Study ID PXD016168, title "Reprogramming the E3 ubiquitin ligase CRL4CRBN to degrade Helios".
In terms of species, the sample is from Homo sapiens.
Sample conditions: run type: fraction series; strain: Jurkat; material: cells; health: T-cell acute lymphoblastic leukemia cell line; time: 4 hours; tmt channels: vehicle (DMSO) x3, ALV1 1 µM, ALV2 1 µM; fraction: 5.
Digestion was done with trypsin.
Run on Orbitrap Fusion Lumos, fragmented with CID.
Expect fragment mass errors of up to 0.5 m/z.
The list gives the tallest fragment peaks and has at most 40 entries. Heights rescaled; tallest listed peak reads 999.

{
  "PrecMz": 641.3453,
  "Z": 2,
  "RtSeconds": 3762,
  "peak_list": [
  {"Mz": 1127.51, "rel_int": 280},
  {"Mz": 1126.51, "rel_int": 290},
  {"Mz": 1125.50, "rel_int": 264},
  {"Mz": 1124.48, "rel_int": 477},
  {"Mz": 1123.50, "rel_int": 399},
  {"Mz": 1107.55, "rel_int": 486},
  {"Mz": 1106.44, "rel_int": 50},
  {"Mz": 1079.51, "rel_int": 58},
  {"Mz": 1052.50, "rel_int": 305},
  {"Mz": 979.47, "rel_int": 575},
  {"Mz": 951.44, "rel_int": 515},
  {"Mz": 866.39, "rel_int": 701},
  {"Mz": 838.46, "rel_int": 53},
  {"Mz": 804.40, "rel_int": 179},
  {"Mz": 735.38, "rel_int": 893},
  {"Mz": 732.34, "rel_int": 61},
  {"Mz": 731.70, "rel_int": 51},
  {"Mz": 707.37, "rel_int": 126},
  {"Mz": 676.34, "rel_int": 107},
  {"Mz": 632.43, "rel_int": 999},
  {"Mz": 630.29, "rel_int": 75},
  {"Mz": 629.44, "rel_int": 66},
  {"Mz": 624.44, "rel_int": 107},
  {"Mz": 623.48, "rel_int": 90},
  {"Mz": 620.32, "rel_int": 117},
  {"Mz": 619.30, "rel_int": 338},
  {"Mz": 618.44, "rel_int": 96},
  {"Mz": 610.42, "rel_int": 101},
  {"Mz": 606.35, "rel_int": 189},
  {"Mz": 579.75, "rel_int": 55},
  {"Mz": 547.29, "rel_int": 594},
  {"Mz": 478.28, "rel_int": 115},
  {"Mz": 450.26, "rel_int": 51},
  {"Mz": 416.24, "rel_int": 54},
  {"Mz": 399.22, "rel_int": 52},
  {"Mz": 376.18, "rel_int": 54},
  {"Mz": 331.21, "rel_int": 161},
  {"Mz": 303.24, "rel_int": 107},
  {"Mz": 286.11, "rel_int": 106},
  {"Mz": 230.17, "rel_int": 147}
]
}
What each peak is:
ion	m/z
y3 +IQR	416.24
y4 +M	547.29
y5 +E	676.34
y6 +Q	804.40
y7 +F	951.44
b1 +[TMT6plex]-T	331.21
b2 +F	478.28
b3 +Q	606.35
b4 +E	735.38
b5 +M	866.39
b6 +I	979.47
b7 +Q	1107.55
y2-NH3	286.11
y3-NH3	399.22
a2	450.26
a4	707.37
a5	838.46
a7	1079.51
a1 or y2	303.24
precursor-H2O++	632.43
ID: [TMT6plex]-TFQEMIQR
Confidence in the match: 99%
Mods: a TMT 6/10/11-plex tag on the N-terminus | Formula: C53[13C]4H93N14[15N]O16S | Monoisotopic mass: 1280.6750 Da | Mass error: +0.8 ppm | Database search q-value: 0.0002 | Source protein: Anaphase-promoting complex subunit 2 (ANAPC2, Q9UJX6) | Residues: 168-175 | Taxon: Homo sapiens